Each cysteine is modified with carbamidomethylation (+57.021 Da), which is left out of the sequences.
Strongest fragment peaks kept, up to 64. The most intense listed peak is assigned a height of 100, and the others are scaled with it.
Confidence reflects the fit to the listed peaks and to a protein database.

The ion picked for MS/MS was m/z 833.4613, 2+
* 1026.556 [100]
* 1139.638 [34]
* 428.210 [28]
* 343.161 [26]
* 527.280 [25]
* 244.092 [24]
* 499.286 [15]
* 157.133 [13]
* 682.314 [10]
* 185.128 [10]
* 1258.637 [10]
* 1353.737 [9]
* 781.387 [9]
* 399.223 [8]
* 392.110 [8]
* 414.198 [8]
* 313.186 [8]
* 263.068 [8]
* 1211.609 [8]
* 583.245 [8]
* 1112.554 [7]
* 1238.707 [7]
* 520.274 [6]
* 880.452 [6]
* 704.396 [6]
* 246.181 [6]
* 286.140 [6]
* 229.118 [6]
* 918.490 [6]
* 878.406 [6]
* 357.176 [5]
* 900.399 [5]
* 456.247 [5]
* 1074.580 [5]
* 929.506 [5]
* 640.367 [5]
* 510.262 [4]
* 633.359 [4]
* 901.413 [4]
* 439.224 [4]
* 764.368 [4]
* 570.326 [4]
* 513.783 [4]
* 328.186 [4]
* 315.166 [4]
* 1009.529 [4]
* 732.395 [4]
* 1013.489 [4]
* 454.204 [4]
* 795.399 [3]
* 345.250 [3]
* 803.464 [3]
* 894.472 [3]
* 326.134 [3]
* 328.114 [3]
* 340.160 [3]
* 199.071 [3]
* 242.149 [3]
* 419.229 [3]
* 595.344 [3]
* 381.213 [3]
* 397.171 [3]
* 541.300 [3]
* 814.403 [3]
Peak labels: 157.133 is a2, 185.128 is b2, 229.118 is int. EV, 242.149 is int. IQ, 244.092 is int. QD, 246.181 is y2, 313.186 is b3, 328.186 is int. DVL, 340.160 is int. PNQ, 343.161 is int. QDV, 345.250 is y3, 357.176 is int. IQD, 428.210 is b4, 454.204 is int. PNQN, 456.247 is y8-H2O^2+, 499.286 is a5, 513.783 is y9^2+, 527.280 is b5, 570.326 is y10^2+, 583.245 is int. PNQNE, 640.367 is b6, 682.314 is int. PNQNEV, 732.395 is y13-H2O^2+, 929.506 is y8, 1009.529 is y9-NH3, 1026.556 is y9, 1139.638 is y10, 1238.707 is y11, 1353.737 is y12
Peptide call: AIQDVLPNQNEVVVK, confident
Modifications: none; Elemental formula: C73H124N20O24; Calculated mass: 1664.9097 Da; Share of listed intensity explained: 68%; Cleavages seen: 8 of 14; Order not shown by the fragments: A1-I2, N8-V12, V14-K15

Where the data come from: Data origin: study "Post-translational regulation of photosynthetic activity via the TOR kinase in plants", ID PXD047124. Taxonomy: Nicotiana benthamiana. Recorded for this sample: material: leaf; treatment: biotin labelling; time: 30 min; extract: streptavidin enrichment of biotinylated proteins. Peptides were generated by digestion with trypsin. Measured on Q Exactive (HCD).